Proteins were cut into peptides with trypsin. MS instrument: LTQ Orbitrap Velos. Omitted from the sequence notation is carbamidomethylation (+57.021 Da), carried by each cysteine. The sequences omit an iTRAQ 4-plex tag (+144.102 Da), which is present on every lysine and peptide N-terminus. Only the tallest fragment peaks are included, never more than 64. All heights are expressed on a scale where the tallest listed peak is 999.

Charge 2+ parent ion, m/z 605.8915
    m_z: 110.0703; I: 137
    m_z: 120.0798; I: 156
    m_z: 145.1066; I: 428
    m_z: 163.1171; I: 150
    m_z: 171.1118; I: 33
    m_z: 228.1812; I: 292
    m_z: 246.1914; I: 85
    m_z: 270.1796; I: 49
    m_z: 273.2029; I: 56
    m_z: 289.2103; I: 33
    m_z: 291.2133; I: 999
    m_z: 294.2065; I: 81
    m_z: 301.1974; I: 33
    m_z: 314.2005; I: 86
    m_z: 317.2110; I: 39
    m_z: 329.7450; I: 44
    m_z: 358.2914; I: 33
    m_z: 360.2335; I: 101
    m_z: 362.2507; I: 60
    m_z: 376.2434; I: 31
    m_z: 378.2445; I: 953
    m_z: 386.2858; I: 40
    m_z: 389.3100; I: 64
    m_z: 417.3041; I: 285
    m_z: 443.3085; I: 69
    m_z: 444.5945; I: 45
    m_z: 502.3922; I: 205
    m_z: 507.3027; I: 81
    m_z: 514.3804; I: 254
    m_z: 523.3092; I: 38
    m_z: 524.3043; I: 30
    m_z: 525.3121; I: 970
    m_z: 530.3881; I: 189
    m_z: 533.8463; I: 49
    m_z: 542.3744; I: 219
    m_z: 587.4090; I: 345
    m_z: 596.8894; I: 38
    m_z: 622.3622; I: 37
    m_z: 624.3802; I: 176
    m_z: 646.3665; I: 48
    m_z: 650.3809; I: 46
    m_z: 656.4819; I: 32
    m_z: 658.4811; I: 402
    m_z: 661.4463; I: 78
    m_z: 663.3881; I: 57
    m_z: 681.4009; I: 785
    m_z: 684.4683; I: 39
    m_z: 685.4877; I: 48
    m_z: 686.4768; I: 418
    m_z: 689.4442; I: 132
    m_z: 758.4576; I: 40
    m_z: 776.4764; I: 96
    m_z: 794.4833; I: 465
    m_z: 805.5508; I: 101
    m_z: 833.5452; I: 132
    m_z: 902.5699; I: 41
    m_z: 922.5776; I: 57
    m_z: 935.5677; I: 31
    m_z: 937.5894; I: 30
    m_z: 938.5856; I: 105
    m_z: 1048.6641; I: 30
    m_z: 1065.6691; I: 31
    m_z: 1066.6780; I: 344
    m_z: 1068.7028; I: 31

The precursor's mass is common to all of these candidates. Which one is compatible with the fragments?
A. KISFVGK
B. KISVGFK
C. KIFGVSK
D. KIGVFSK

D fits best. Match counts for b and y ions: 5 for A, 5 for B, 7 for C and 11 for D.

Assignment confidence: 0.99
Assigned peaks: {"120.0798": "imm(F)", "145.1066": "whole tag", "171.1118": "internal IG", "270.1796": "internal IGV", "273.2029": "y1-H2O", "291.2133": "y1", "360.2335": "y2-H2O", "378.2445": "y2", "389.3100": "a1", "417.3041": "b1", "502.3922": "a2", "507.3027": "y3-H2O", "525.3121": "y3", "530.3881": "b2", "587.4090": "b3", "596.8894": "precursor-H2O(2+)", "624.3802": "y4", "658.4811": "a4", "663.3881": "y5-H2O", "681.4009": "y5", "686.4768": "b4", "776.4764": "y6-H2O", "794.4833": "y6", "805.5508": "a5", "833.5452": "b5", "902.5699": "b6-H2O"}